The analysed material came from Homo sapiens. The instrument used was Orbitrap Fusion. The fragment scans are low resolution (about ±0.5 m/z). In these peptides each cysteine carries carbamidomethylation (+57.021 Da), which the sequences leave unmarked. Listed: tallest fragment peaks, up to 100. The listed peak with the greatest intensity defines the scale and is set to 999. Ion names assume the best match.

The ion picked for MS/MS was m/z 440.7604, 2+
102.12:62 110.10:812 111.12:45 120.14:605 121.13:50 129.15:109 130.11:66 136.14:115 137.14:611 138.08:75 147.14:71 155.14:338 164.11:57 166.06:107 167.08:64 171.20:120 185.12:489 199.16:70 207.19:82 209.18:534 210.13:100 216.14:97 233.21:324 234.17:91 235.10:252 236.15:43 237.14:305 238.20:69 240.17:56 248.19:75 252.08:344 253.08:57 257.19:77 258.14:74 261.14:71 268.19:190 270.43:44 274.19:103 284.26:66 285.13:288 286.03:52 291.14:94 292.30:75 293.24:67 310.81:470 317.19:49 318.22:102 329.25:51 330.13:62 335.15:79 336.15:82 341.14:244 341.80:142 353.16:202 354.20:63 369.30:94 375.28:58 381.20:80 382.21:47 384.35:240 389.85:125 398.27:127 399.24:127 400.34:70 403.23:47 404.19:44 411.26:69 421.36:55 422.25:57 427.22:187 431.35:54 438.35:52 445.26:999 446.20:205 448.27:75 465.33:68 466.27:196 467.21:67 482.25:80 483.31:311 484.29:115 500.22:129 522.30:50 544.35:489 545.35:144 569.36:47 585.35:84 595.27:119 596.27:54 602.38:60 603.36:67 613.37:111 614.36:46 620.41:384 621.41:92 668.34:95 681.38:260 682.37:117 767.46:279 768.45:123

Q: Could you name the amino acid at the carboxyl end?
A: K, lysine.

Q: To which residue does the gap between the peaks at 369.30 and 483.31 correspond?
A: The distance between the peaks is 114.01, which fits the residue mass of asparagine (N), 114.04.

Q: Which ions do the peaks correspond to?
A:
y1	155.14
y2	268.19
y3	369.30
y4	483.31
y5	620.41
y5 2+	310.81
y6	767.46
y6 2+	384.35
b2	261.14
b3	398.27
b5	613.37
y1-H2O	137.14
y4-H2O	465.33
y4-NH3	466.27
y5-H2O	602.38
y5-NH3	603.36
b5-H2O	595.27
a2	233.21
a5	585.35
imm. H	110.10
imm. F	120.14
y4-NH3 isotope	467.21
y4 isotope	484.29
b5 isotope	614.36
y5 isotope	621.41
y6 isotope	768.45

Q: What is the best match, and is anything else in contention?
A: IFHNTLK(+8) - near certain, 99%